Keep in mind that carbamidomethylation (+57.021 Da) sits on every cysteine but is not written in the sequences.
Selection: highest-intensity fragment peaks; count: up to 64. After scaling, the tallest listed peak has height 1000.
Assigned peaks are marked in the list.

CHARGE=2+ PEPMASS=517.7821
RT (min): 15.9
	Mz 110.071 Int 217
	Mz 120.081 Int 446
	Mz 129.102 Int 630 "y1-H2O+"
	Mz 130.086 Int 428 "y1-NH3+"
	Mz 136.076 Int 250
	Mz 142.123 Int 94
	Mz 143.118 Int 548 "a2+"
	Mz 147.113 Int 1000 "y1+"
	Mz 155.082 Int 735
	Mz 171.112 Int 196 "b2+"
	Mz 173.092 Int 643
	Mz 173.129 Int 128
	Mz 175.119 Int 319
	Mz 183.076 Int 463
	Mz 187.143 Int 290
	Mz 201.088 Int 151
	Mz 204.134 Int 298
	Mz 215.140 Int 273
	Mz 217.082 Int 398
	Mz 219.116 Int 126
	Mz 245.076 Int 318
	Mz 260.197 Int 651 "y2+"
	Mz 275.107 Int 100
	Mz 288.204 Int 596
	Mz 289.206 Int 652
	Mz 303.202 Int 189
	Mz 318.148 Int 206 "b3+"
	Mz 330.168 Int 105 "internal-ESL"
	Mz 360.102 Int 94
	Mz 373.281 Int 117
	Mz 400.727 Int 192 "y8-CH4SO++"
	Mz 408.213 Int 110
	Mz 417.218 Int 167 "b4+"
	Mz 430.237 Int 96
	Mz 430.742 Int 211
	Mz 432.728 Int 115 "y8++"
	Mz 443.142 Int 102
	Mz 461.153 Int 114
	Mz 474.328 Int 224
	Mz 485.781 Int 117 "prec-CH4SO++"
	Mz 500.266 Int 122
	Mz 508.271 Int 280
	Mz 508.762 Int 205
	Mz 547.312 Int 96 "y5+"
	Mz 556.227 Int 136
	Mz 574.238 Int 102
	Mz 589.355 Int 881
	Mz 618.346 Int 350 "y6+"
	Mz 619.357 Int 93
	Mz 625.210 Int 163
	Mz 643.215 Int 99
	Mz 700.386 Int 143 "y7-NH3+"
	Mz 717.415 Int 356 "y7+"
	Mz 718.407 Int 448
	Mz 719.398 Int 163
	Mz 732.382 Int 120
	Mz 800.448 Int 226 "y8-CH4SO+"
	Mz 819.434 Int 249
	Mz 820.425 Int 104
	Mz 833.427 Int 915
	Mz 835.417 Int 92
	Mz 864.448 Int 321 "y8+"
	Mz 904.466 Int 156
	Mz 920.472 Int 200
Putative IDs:
1) AVM[Oxidation]VAAESLK (99%)
Precursor mass error: +1.8 ppm | Share of listed intensity explained: 32% | Bond coverage: 6 of 9 | Observed mass: 1033.550 Da

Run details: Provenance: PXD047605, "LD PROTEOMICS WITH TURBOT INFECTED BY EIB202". The sample was obtained from Scophthalmus maximus. Liver homogenised in sucrose buffer, lipid droplets purified by ultracentrifugation and washing, proteins extracted; 4D label-free LC-MS/MS on Q Exactive HF. Recorded for this sample: material: liver lipid droplets; time: 48 hours post-injection; treatment: PBS injection (control). The proteins were cleaved with trypsin. Acquired on Q Exactive HF with HCD.